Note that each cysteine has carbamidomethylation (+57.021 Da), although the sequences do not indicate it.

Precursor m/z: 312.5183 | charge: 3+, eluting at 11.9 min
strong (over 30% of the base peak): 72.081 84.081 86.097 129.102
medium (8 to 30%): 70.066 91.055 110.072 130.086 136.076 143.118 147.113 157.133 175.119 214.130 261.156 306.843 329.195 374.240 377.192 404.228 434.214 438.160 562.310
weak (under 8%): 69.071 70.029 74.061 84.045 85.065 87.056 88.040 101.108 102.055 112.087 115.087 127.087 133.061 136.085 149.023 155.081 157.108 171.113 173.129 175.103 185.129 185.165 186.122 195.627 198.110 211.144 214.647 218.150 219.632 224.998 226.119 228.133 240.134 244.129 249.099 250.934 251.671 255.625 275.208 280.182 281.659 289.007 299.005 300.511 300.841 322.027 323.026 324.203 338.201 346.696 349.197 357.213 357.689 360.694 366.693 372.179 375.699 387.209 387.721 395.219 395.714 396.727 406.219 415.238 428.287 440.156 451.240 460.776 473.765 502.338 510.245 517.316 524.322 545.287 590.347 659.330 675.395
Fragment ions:
m/z 147.113: y1 +K
m/z 74.061: y1^2+
m/z 261.156: y2 +N
m/z 374.240: y3 +I
m/z 502.338: y4 +K
m/z 251.671: y4^2+
m/z 280.182: y5^2+ +G
m/z 214.130: b2 +RG
m/z 377.192: b3 +Y
m/z 434.214: b4 +G
m/z 562.310: b5 +K
m/z 281.659: b5^2+
m/z 675.395: b6 +I
m/z 338.201: b6^2+
m/z 395.219: b7^2+ +N
m/z 129.102: y1-18
m/z 130.086: y1-17
m/z 244.129: y2-17
m/z 357.213: y3-17
m/z 545.287: b5-17
m/z 329.195: b6-18^2+
m/z 349.197: a3
m/z 406.219: a4
m/z 306.843: parent-17^3+
m/z 84.081: immonium K-17
m/z 86.097: immonium L/I
m/z 87.056: immonium N
m/z 101.108: immonium K
m/z 112.087: immonium R-17
m/z 136.076: immonium Y
Candidate peptides:
* RGYGKINK	99%
Modified residues: none | Formula: C41H70N14O11 | Calculated monoisotopic mass: 934.5348 Da | Explained intensity: 59% | Bond coverage: 6 of 7 | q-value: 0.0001 | Source protein: Large ribosomal subunit protein uL30 (RPL7, P18124) | Residues the ladder does not order: R1-G2

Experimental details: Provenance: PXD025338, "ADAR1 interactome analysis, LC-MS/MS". The sample derives from Homo sapiens. Recorded for this sample: strain: HEK-293T; material: cells. Peptides were produced with trypsin as the protease. How were the spectra acquired? On Q Exactive, using HCD.